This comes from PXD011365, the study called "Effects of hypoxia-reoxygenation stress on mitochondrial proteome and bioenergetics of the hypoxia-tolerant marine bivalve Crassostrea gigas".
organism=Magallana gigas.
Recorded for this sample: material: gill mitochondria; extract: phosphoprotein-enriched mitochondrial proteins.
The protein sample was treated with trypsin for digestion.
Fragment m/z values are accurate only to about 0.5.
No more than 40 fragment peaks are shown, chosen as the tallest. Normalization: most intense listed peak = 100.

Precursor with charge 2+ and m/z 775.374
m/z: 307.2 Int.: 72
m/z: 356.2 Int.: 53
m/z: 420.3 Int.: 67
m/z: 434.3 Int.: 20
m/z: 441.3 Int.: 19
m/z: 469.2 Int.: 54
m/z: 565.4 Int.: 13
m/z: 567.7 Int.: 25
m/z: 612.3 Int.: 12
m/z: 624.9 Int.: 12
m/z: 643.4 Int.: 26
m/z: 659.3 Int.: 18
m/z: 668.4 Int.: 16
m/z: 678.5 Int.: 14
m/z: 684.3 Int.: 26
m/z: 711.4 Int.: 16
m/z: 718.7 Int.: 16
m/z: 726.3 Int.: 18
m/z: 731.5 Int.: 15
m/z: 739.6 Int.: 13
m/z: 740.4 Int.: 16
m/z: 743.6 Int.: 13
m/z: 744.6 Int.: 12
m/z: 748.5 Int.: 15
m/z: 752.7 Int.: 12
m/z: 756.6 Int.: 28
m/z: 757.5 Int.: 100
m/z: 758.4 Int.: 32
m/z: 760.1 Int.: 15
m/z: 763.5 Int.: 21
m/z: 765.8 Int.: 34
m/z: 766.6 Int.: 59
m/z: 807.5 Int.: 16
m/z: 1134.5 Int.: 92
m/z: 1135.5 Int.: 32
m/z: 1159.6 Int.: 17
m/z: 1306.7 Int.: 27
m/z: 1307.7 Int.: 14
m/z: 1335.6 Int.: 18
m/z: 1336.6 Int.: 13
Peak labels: 434.3 = y4; 565.4 = y5; 678.5 = y6; 807.5 = y7; 1134.5 = y10; 567.7 = y10^2; 624.9 = y11^2; 1335.6 = y12; 668.4 = y12^2; 718.7 = y13^2; 726.3 = b7-NH3; 766.6 = parent-H2O^2; 1135.5 = y10 iso1; 1336.6 = y12 iso1
Possible identities:
* LTSNPDDELMSLSK (prob. 99%)
PTMs: none | Formula: C64H108N16O26S | Matched intensity: 33% | Measured neutral mass: 1548.733 Da